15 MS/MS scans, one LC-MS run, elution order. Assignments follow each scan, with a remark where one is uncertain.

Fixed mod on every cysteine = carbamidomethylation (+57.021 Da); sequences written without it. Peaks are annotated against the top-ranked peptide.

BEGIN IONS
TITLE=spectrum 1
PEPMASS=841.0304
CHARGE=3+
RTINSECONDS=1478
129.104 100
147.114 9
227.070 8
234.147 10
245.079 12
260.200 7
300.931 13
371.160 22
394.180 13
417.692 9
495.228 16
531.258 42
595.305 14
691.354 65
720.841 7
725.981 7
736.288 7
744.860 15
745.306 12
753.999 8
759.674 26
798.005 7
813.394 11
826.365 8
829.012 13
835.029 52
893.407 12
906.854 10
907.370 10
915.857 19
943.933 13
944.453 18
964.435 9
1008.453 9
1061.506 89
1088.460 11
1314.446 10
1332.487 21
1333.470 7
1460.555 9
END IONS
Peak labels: y_1 (147.11); y_2 (234.15); y_3 (394.18); y_4 (495.23); y_6 (691.35); y_9 (964.44); y_10 (1061.51); y_10²⁺ (531.26); y_11²⁺ (595.31); y_15²⁺ (744.86); y_16²⁺ (813.39); y_17²⁺ (893.41); y_18²⁺ (943.93); y_19²⁺ (1008.45); y_20²⁺ (1088.46); y_20³⁺ (725.98); y_22³⁺ (798.01); b_2 (245.08); b_12 (1332.49); b_13 (1460.56); b_17²⁺ (915.86); y_1-H2O (129.10); b_2-H2O (227.07); b_12-H2O (1314.45); b_17-H2O²⁺ (906.85); p-H2O³⁺ (835.03); int PGTD (371.16)
Hits:
1) EDTCETCHGNGAKPGTDPVTCSK	99%
Calculated mass: 2520.0315 Da | Observed mass: 2520.069 Da

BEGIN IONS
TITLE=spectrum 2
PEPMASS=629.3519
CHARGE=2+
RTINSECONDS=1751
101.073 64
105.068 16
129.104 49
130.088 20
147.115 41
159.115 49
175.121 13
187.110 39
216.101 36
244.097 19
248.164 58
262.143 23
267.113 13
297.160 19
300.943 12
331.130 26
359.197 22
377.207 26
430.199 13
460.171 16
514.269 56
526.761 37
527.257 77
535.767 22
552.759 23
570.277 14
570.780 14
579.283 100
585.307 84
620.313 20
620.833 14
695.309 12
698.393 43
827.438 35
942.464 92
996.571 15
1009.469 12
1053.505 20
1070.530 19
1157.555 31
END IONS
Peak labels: y_1 (147.12); y_2 (262.14); y_1-NH3 (130.09); p-NH3²⁺ (620.83)
Hits:
1) RVIQEQIEDK	60%
Observed mass: 1256.689 Da

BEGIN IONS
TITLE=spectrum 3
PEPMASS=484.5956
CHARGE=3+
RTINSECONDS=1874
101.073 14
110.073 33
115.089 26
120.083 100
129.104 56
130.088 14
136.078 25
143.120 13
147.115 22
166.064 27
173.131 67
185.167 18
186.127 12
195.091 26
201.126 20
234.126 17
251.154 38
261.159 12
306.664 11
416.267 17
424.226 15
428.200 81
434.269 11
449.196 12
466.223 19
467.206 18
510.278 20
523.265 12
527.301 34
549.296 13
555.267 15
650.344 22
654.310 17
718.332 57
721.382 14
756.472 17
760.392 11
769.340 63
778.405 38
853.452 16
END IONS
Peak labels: y_1 (147.12); y_4 (434.27); y_5 (549.30); y_6 (650.34); y_7 (721.38); y_8 (778.41); b_2 (186.13); b_5 (527.30); y_1-H2O (129.10); y_1-NH3 (130.09); y_8-H2O (760.39); b_5-NH3 (510.28); Imm-Q (101.07); Imm-F (120.08)
Hits:
1) KGVNQFGATDTSVK	99%
Calculated mass: 1450.7416 Da | Observed mass: 1450.765 Da

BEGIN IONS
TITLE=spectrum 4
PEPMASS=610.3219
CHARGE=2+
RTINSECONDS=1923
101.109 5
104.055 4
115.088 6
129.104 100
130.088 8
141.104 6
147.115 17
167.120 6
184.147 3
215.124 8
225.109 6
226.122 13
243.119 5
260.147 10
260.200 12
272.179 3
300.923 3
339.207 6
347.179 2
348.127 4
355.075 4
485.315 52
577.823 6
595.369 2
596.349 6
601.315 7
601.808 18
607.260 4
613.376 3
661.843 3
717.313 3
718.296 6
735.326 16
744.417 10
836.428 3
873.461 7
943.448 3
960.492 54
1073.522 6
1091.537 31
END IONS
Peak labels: y_1 (147.12); y_2 (260.20); y_4 (485.32); y_5 (613.38); y_6 (744.42); y_7 (873.46); y_8 (960.49); y_9 (1091.54); b_2 (260.15); b_3 (347.18); b_5 (607.26); b_6 (735.33); b_9 (1073.52); y_1-H2O (129.10); y_1-NH3 (130.09); y_5-NH3 (596.35); b_2-NH3 (243.12); b_6-H2O (717.31); b_6-NH3 (718.30); a_1 (101.11); p-H2O²⁺ (601.32); p-NH3²⁺ (601.81); int QP (226.12); int PQL (339.21); int MSE (348.13); Imm-M (104.06)
Hits:
1) KMSEMQPQLK	99%
Calculated mass: 1218.6101 Da | Observed mass: 1218.629 Da

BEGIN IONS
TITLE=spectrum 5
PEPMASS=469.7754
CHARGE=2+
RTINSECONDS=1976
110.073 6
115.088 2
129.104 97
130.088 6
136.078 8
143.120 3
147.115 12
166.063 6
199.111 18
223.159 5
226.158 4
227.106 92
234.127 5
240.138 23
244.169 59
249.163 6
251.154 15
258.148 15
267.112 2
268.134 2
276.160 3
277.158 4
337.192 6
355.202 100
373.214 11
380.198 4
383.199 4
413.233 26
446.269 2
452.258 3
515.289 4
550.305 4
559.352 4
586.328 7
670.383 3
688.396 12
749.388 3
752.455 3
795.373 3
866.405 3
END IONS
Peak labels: y_1 (147.12); y_5 (559.35); y_6 (688.40); b_2 (251.15); b_3 (380.20); b_5 (550.31); y_1-H2O (129.10); y_1-NH3 (130.09); y_6-H2O (670.38); a_2 (223.16); Imm-H (110.07)
Hits:
1) HLEAVEIK	75%
2) HLEAVIEK	15%
Observed mass: 937.536 Da

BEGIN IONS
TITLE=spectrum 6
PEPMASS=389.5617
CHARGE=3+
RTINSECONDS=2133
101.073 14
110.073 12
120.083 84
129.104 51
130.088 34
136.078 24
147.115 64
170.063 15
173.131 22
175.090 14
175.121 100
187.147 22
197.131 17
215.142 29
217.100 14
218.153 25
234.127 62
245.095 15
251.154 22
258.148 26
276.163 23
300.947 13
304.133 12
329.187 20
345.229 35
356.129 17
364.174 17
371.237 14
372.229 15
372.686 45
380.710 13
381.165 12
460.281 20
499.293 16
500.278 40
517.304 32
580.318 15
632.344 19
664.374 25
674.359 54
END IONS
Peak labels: y_1 (147.12); y_2 (218.15); y_4 (460.28); b_2 (251.15); y_1-NH3 (130.09); y_3-H2O (329.19); Imm-H (110.07)
Hits:
1) IHLGTGQIEAK	90%
Calculated mass: 1165.6455 Da | Observed mass: 1165.663 Da

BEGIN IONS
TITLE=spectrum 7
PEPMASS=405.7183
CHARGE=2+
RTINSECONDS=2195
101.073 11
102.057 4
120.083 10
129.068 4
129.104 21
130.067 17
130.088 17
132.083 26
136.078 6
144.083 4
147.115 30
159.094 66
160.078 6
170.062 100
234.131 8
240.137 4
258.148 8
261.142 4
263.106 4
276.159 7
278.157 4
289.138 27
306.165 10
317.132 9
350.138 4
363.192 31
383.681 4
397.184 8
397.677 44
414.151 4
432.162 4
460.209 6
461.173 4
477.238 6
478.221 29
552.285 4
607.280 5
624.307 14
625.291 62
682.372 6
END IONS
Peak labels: y_1 (147.12); y_2 (278.16); y_6 (682.37); b_2 (129.07); y_1-NH3 (130.09); a_2 (101.07); Imm-F (120.08)
Hits:
1) GAGTFVMK	90%
Calculated mass: 809.4106 Da | Observed mass: 809.422 Da

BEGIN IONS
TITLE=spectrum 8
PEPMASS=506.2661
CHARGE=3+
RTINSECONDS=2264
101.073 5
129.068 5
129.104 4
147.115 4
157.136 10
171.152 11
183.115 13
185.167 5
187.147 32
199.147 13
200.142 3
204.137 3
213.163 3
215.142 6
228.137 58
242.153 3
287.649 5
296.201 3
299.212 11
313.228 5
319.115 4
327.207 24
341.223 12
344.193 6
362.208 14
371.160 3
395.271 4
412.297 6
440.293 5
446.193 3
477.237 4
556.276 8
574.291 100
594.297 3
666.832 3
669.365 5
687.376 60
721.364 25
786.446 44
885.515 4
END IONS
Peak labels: y_1 (147.12); y_11²⁺ (666.83); a_2 (157.14)
Hits:
1) AINEMMDRPVVNK	60%
Observed mass: 1515.776 Da

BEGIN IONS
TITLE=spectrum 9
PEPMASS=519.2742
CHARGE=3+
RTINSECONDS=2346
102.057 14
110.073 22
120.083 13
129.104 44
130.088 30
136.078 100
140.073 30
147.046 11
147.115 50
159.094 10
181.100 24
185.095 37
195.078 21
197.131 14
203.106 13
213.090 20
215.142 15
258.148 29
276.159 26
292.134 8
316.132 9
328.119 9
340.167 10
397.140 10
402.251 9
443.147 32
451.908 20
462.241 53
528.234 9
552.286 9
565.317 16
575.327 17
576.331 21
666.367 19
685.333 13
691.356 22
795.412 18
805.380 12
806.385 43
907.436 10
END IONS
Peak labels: y_1 (147.12); y_7 (685.33); y_11²⁺ (552.29); y_13³⁺ (451.91); b_2 (203.11); b_3 (340.17); y_1-H2O (129.10); y_1-NH3 (130.09); b_2-H2O (185.10); Imm-E (102.06); Imm-H (110.07); Imm-F (120.08)
Hits:
1) TTHIASFLSHEAGGK	90%
Calculated mass: 1554.7791 Da | Observed mass: 1554.801 Da

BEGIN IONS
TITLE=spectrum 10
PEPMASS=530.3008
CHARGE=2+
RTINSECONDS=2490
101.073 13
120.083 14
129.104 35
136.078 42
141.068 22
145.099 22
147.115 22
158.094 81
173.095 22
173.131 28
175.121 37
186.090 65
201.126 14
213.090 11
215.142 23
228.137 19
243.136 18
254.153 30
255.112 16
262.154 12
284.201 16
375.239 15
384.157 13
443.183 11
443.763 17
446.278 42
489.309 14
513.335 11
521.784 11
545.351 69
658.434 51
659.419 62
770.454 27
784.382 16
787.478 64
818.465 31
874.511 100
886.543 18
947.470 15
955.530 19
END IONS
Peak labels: y_1 (175.12); y_2 (262.15); y_3 (375.24); y_4 (446.28); y_5 (545.35); y_6 (658.43); y_7 (787.48); y_8 (874.51); b_2 (186.09); y_7-NH3 (770.45); b_3-H2O (255.11); b_4-H2O (384.16); a_2 (158.09); p-NH3²⁺ (521.78); int LS-CO (173.13); int LS (201.13); int EI-CO (215.14); int EI (243.14); int IVA (284.20)
Hits:
1) NASEIVALSR	99%
Calculated mass: 1058.5720 Da | Observed mass: 1058.587 Da

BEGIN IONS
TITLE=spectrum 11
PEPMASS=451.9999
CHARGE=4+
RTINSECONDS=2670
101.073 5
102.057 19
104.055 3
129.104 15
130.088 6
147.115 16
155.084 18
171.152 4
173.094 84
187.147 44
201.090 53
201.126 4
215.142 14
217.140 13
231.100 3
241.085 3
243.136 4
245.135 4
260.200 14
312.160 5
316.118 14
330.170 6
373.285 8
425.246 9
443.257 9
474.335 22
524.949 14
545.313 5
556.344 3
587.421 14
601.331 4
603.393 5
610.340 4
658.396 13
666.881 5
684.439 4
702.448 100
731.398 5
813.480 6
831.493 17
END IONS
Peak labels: y_1 (147.12); y_5 (603.39); y_10²⁺ (610.34); y_11²⁺ (666.88); y_12²⁺ (731.40); b_2 (215.14); y_1-H2O (129.10); y_1-NH3 (130.09); y_10-H2O²⁺ (601.33); a_2 (187.15); Imm-Q (101.07); Imm-E (102.06)
Hits:
1) TIEEIEKETESQLKK	90%
Calculated mass: 1803.9466 Da | Observed mass: 1803.970 Da
Probably mixed in: AEDITLLK (2+), giving b_2 (201.09); y_2 (260.20); b_3 (316.12); y_3 (373.29); y_4 (474.34); y_5 (587.42); y_6 (702.45); y_7 (831.49)

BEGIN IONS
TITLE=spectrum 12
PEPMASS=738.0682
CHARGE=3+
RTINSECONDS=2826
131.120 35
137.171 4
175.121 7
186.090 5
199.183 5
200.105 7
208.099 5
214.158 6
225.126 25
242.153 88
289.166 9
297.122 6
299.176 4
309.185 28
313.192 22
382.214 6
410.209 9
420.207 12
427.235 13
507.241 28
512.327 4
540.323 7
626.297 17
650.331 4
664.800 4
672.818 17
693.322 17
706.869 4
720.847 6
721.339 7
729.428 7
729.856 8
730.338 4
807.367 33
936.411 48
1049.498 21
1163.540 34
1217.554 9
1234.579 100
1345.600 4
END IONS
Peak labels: y_7 (729.43); b_11²⁺ (650.33); b_12²⁺ (706.87); a_2 (199.18)
Hits:
1) ILEHQHPDVTELAPDGLSIK	60%
Observed mass: 2211.183 Da

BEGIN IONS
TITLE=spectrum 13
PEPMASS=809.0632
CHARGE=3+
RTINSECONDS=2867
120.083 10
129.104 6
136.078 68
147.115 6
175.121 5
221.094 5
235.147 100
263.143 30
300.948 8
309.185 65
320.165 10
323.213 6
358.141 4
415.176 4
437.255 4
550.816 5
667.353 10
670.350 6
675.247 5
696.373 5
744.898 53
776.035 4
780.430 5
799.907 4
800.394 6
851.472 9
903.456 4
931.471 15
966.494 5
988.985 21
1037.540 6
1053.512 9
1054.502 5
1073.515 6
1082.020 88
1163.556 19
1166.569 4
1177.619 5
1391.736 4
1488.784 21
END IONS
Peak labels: y_1 (175.12); y_3 (437.26); y_5 (667.35); y_6 (780.43); y_7 (851.47); y_8 (966.49); y_9 (1037.54); y_10 (1166.57); y_12 (1391.74); y_12²⁺ (696.37); y_13 (1488.78); y_13²⁺ (744.90); y_17²⁺ (931.47); y_18²⁺ (988.99); y_19²⁺ (1053.51); y_20²⁺ (1082.02); y_21²⁺ (1163.56); y_21³⁺ (776.04); b_2 (263.14); b_3 (320.17); y_20-NH3²⁺ (1073.52); a_2 (235.15); int YG (221.09); int PPK (323.21); int DGGQ (358.14); Imm-Y (136.08)
Hits:
1) VYGEDGGQMPPKEADALTEYVR	99%
Calculated mass: 2424.1267 Da | Observed mass: 2424.168 Da

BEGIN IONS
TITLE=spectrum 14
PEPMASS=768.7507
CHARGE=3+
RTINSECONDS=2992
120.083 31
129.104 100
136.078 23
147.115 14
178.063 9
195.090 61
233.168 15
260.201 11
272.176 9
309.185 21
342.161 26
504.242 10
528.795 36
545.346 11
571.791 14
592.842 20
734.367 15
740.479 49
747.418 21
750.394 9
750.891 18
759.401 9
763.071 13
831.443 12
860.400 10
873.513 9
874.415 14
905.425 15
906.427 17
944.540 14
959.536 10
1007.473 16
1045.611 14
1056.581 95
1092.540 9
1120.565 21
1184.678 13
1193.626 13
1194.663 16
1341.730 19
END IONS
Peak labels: y_5 (545.35); y_10 (1056.58); y_10²⁺ (528.80); y_11 (1184.68); y_11²⁺ (592.84); b_7 (860.40); b_8 (1007.47); b_8²⁺ (504.24); b_9 (1120.57); p-CH4SO³⁺ (747.42); p-NH3³⁺ (763.07); Imm-F (120.08)
Hits:
1) KNEM[Oxidation]INNFIKPGLEDLAVSR	90%
Calculated mass: 2303.1944 Da | Observed mass: 2303.230 Da

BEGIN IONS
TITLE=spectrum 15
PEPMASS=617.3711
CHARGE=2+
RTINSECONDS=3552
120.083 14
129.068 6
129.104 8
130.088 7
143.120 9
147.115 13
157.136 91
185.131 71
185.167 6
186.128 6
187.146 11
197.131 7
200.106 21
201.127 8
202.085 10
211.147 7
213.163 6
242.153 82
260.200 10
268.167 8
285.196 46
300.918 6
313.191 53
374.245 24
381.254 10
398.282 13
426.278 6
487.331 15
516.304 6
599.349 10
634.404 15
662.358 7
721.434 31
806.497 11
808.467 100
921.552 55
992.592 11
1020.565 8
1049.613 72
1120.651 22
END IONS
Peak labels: y_1 (147.12); y_2 (260.20); y_3 (374.25); y_4 (487.33); y_5 (634.40); y_6 (721.43); y_7 (808.47); y_8 (921.55); y_9 (992.59); y_10 (1049.61); y_11 (1120.65); b_2 (185.13); b_3 (242.15); b_4 (313.19); b_5 (426.28); y_1-H2O (129.10); y_1-NH3 (130.09); y_10-H2O²⁺ (516.30); a_2 (157.14); a_4 (285.20); a_5 (398.28); int AG (129.07); int AGA (200.11); int LS (201.13); Imm-F (120.08)
Hits:
1) LAGALSSFLNIK	99%
Calculated mass: 1232.7129 Da | Observed mass: 1232.728 Da

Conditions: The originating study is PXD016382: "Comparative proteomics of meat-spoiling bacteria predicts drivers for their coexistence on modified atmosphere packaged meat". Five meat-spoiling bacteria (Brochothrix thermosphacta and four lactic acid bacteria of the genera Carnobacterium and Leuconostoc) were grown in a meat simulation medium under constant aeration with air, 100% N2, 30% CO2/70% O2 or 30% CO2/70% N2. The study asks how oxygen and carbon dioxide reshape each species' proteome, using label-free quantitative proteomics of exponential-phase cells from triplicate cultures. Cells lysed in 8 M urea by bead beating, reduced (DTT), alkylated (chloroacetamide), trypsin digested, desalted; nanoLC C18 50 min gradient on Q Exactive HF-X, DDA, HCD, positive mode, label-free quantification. Sample details: material: bacterial cells; medium: meat simulation medium; time: exponential growth phase. The enzyme used for digestion was trypsin. Spectra were recorded on Q Exactive HF-X using HCD fragmentation.